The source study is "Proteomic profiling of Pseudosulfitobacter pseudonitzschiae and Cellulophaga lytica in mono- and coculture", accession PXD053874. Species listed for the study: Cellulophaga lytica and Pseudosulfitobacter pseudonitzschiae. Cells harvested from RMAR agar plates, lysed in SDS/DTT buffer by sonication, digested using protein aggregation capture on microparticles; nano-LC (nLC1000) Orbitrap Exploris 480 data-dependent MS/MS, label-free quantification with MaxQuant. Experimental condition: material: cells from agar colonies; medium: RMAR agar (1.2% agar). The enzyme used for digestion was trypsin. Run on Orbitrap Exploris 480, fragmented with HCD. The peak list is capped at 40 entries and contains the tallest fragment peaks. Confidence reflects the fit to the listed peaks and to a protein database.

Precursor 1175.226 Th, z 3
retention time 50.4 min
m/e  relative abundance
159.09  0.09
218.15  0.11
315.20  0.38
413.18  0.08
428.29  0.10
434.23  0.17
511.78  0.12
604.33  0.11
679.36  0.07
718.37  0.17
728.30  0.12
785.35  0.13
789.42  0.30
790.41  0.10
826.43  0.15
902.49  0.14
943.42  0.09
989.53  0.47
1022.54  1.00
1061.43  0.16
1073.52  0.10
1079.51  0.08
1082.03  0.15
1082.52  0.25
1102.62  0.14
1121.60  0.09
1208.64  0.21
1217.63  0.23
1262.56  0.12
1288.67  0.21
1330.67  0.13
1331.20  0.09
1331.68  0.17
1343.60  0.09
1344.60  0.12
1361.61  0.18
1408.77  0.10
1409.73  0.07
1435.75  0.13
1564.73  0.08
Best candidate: AWGDNLQGTGFDVPNNSWEFADISLANGLSEAK
Confidence: 90%
Modifications: none
Elemental formula: C156H227N41O53
Calculated monoisotopic mass: 3522.6328 Da
Matched intensity: 51%
Cleavages seen: 15 of 32
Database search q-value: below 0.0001
Protein match: TonB-dependent receptor plug (Celly_3253, F0RF54)
Protein positions: 507-539
Organism: Cellulophaga lytica
Residues whose order the peaks leave open: A1-Q7, G8-T9, G10-D12, P14-E19, G28-L29, S30-E31, A32-K33
Fragment matches: 159.09 W immonium, 218.15 y2, 413.18 internal-PNNS, 434.23 y4, 604.33 y6, 718.37 y7, 728.30 internal-PNNSWE, 785.35 b7, 789.42 y8, 902.49 y9, 943.42 b9, 989.53 y10, 1073.52 y20-NH3++, 1082.03 y20++, 1102.62 y11, 1217.63 y12, 1262.56 b12, 1288.67 y13, 1343.60 b13-H2O, 1344.60 b13-NH3, 1361.61 b13, 1435.75 y14